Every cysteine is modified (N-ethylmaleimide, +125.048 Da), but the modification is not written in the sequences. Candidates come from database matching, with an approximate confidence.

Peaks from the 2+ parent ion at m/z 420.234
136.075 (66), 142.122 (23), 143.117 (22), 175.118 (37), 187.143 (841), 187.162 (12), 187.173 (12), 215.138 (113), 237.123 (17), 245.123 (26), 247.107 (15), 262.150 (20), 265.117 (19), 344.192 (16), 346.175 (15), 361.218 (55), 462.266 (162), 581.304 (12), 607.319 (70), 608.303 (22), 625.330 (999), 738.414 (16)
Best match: TIYTVSR - 99%
PTMs: none
Chemical formula: C37H62N10O12
Theoretical neutral mass: 838.4549 Da
Bond coverage: 6 of 6
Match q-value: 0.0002
Annotated peaks: imm Y 136.075, y1 175.118, a2 187.143, b2 215.138, internal YT-CO 237.123, y2-NH3 245.123, internal YT-H2O 247.107, y2 262.150, internal YT 265.117, y3-NH3 344.192, y3 361.218, y4 462.266, y5-H2O 607.319, y5-NH3 608.303, y5 625.330, y6 738.414

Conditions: Species in the dataset: Yarrowia lipolytica and Rhodotorula toruloides. Sample details: strain: IFO0880; material: cells; method: label-free data-dependent acquisition, Orbitrap Fusion Lumos. enzyme=trypsin. Fragmentation type: HCD.